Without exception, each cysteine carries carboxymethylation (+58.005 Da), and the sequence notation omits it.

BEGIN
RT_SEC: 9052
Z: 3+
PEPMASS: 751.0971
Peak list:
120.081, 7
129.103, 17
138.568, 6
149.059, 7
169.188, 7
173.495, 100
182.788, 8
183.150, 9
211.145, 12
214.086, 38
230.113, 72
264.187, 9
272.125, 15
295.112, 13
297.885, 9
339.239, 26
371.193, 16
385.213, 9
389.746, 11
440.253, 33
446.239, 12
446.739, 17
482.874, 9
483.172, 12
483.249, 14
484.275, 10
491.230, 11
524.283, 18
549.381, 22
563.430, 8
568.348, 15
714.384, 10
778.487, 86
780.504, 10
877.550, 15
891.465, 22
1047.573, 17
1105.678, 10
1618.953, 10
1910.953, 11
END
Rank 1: FM[Oxidation]PVSSLIVGVDLVPIKPLPN
Probability correct: 99%
Modified residues: oxidation on M2; Molecular formula: C106H175N23O28S; Calculated monoisotopic mass: 2250.2698 Da; Mass error: -0.1 ppm; Bonds covered: 10 of 20; Organism: Homo sapiens; Measured neutral mass: 2250.269 Da; Cleavage: one end was not made by the enzyme; Order not shown by the fragments: F1-M2, P3-V4, S5-I8, V9-G10, D12-L13, P15-I16, P18-L19, P20-N21
Peak assignments:
imm(F)	120.08
PI-CO internal	183.15
PI internal	211.15
y2	230.11
GVD internal	272.13
b2	295.11
PIK internal	339.24
PVSS internal	371.19
GVDL internal	385.21
y7²⁺	389.75
y4	440.25
PVSSL internal	484.28
b4	491.23
PIKPL internal	549.38
y5	568.35
b7-CH4SO	714.38
y7	778.49
y8	877.55
b8	891.47
b10	1047.57
y10	1105.68

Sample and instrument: The sample was prepared from Homo sapiens. Sample details: material: immortalized podocytes, streptavidin pulldown. Protein cleavage by trypsin. Instrument: Orbitrap Fusion.